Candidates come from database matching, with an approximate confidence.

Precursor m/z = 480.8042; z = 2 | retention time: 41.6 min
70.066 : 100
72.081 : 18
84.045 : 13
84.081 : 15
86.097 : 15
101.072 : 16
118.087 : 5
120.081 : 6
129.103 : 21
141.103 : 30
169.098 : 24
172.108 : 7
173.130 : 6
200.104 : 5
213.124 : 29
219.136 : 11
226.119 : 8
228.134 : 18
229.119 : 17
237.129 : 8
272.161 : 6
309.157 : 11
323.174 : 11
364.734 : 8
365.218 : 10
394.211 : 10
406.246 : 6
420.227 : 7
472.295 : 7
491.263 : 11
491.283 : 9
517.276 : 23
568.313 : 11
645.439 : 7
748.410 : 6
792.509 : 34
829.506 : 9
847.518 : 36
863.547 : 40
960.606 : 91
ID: PAFKRKTL, 99%
Theoretical neutral mass: 959.5916 Da
Error: +2.3 ppm
Explained intensity: 54%
Cleavages seen: 5 of 7
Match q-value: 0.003
Order not shown by the fragments: K4-K6
Annotated peaks: 70.066 imm P, 84.081 imm K-NH3, 86.097 imm L/I, 120.081 imm F, 141.103 a2, 169.098 b2, 364.734 b6²⁺, 406.246 b7-H2O²⁺, 472.295 precursor-NH3²⁺, 645.439 y5, 792.509 y6, 829.506 b7, 863.547 y7, 960.606 precursor

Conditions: Source organism: Homo sapiens. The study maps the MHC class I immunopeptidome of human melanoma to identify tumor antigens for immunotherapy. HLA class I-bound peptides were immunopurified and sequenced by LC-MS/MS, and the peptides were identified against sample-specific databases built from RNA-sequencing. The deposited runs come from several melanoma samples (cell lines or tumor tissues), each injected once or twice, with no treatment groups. Conditions of this sample: extract: MHC class I immunoprecipitated peptides. Digestion enzyme: none used. Acquisition instrument: orbitrap.